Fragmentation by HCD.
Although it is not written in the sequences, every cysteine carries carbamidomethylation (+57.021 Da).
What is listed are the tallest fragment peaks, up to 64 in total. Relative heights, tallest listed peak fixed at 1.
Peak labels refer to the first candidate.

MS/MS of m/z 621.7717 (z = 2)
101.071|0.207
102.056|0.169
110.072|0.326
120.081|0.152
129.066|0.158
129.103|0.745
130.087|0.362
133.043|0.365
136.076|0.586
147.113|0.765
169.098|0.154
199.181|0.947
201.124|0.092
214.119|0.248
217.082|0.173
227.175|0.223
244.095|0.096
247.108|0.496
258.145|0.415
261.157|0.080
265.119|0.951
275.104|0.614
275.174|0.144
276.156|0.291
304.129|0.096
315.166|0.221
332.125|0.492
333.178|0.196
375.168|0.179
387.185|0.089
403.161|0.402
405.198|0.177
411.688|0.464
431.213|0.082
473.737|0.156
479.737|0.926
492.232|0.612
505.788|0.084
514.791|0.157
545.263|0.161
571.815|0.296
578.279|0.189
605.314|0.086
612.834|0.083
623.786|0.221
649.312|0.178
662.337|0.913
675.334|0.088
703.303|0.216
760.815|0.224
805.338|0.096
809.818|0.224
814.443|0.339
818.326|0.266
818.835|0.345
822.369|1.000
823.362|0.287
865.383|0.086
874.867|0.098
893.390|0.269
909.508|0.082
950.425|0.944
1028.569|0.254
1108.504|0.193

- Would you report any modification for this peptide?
  No, nothing to report.

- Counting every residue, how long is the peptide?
  Peptide length = 11 residues.

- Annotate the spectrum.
  101.071 = int. GA-CO | 102.056 = a1 | 129.066 = int. GA | 129.103 = y1-H2O | 130.087 = y1-NH3 | 133.043 = immonium C(cam) | 136.076 = immonium Y | 147.113 = y1 | 201.124 = int. LS | 217.082 = int. SE | 258.145 = y2-H2O | 265.119 = a2 | 275.104 = b2-H2O | 276.156 = y2 | 332.125 = b3-H2O | 387.185 = y3-H2O | 403.161 = b4-H2O | 405.198 = y3 | 411.688 = y7^2 | 492.232 = y4 | 605.314 = y5 | 662.337 = y6 | 805.338 = y7-NH3 | 822.369 = y7 | 950.425 = y9

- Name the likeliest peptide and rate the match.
  EYGACGLSEEK
Estimated confidence: high

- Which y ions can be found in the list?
  y1, y2, y3, y4, y5, y6, y7 and y9.

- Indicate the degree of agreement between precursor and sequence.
  Against the calculated m/z of 621.7690, the error is +4.4 ppm.

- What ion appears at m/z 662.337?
  The signal at m/z 662.337 is annotated y6: the last 6 residues (GLSEEK), charge 1+.

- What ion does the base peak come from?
  The peak at m/z 822.369 is y7: the last 7 residues (CGLSEEK), charge 1+.